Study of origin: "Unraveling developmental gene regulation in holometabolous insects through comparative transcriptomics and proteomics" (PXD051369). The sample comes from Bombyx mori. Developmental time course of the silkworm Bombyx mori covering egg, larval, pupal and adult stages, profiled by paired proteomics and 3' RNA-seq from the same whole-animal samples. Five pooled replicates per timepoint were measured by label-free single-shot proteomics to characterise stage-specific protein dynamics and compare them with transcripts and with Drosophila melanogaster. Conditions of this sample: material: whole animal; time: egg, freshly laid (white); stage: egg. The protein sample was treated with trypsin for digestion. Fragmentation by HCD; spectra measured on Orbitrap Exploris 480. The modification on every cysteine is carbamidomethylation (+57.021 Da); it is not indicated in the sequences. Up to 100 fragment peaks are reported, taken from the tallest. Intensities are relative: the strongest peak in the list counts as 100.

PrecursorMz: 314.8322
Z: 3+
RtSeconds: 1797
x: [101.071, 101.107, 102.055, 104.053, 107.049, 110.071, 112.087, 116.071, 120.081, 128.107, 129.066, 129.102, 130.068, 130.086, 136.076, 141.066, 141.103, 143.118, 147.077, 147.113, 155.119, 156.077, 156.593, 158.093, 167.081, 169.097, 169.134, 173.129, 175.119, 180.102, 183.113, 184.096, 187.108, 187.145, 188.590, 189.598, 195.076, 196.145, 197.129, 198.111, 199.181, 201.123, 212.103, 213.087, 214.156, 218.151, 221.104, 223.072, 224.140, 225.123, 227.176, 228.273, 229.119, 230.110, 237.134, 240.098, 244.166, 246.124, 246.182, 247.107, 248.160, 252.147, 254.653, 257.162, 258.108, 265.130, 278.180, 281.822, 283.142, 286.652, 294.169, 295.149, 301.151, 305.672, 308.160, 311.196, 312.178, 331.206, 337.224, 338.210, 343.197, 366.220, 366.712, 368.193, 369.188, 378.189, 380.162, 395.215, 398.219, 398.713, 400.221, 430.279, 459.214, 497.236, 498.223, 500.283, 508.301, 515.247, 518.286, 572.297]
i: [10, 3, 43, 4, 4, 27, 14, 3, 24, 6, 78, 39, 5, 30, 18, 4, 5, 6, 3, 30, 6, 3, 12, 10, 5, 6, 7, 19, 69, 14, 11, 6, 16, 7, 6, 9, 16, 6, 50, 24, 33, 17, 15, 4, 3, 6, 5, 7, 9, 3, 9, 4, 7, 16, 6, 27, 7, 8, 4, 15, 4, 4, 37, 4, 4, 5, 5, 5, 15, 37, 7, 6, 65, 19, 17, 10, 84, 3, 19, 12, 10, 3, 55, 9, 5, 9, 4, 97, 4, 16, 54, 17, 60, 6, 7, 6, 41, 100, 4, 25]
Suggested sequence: EQLLM(ox)HR (prob. 0.99)
Formula: C39H67N13O12S
Theoretical neutral mass: 941.4753 Da
Precursor error: -0.5 ppm
Share of listed intensity explained: 39%
Protein: Peptidase M20 dimerisation domain-containing protein (A0A8R2APB7)
Taxon: Bombyx mori
Measured neutral mass: 941.475 Da
Peaks accounted for: immonium Q (101.07) | a1 (102.06) | immonium M (104.05) | immonium H (110.07) | immonium R-NH3 (112.09) | y2(2+) (156.59) | y1-NH3 (158.09) | y1 (175.12) | y3-CH4SO(2+) (198.11) | y3(2+) (230.11) | b2-H2O (240.10) | y4-CH4SO(2+) (254.65) | b2 (258.11) | y4(2+) (286.65) | y2-H2O (294.17) | y2-NH3 (295.15) | y5-CH4SO(2+) (311.20) | y2 (312.18) | y5(2+) (343.20) | y3-CH4SO (395.22) | y6-NH3(2+) (398.71) | y3 (459.21) | y4-CH4SO (508.30) | y4 (572.30)